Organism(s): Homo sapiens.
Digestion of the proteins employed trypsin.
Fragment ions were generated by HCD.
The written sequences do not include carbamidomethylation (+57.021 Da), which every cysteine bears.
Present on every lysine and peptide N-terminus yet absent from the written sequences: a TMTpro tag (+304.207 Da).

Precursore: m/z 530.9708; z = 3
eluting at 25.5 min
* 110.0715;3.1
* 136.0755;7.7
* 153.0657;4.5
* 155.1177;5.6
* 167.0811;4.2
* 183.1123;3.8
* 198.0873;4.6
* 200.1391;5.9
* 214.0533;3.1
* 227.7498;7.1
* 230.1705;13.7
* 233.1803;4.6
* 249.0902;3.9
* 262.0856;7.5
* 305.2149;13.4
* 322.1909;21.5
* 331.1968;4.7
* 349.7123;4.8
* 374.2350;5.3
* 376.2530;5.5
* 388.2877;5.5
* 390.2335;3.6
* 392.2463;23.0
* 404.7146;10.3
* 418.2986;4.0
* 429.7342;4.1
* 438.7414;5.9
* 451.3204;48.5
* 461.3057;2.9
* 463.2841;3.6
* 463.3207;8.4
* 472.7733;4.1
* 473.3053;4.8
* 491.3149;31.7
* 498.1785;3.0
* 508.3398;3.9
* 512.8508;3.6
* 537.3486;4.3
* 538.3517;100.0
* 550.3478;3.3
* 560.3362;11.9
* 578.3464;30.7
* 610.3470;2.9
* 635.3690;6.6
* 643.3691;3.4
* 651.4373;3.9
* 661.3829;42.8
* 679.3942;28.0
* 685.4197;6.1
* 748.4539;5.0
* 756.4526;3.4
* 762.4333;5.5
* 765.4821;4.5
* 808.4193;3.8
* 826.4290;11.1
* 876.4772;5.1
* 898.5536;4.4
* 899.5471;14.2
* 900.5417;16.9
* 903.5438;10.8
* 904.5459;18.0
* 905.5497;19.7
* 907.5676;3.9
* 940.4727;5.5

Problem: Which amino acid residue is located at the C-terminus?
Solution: K, lysine.

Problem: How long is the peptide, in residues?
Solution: It has 9 residues.

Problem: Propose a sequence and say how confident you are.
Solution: SVSTM(ox)NLSK
P(correct): 0.99
Alternatives: none found

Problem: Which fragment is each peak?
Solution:
451.32	y(1)
538.35	y(2)
651.44	y(3)
765.48	y(4)
392.25	b(1)
491.31	b(2)
578.35	b(3)
679.39	b(4)
826.43	b(5)
940.47	b(6)
748.45	y(4)-NH3
374.24	y(4)-H2O^2
473.31	b(2)-H2O
560.34	b(3)-H2O
661.38	b(4)-H2O
762.43	b(5)-CH4SO
808.42	b(5)-H2O
876.48	b(6)-CH4SO
463.32	a(2)
550.35	a(3)
249.09	int. TM(ox)
262.09	int. M(ox)N
305.21	intact tag

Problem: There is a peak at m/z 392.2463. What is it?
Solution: m/z 392.2463 is assigned as b(1), that is, the first residue (S), charge 1+.

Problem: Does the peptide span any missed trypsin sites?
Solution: None present.